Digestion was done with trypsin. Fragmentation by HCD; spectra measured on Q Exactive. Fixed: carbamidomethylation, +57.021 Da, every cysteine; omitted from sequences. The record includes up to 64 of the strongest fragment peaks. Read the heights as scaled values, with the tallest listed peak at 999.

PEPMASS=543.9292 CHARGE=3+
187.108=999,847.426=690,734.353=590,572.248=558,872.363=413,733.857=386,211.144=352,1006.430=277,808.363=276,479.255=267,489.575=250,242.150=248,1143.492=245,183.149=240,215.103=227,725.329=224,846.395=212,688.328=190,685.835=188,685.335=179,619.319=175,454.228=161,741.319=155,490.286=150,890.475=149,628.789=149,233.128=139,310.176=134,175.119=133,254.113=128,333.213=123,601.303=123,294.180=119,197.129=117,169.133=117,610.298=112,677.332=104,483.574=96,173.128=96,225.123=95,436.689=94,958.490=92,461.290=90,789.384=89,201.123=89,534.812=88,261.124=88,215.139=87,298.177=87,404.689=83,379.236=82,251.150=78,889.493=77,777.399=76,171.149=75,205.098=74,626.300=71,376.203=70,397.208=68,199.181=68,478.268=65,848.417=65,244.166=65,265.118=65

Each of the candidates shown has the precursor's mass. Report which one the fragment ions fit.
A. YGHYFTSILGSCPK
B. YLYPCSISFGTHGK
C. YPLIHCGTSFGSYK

Select C (YPLIHCGTSFGSYK). The matched b and y ions number 2 for A, 1 for B and 14 for C.

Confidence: 0.99
What each peak is: y13++ isotope = 734.35, y10++ = 572.25, y13++ = 733.86, y9 = 1006.43, y13+++ = 489.58, y10 = 1143.49, y8 = 846.40, y6 = 688.33, y12++ isotope = 685.84, y12++ = 685.34, y4 = 454.23, y11++ = 628.79, a2 = 233.13, y2 = 310.18, y5 = 601.30, int PLIH = 461.29, y7 = 789.38, b2 = 261.12, y3 = 397.21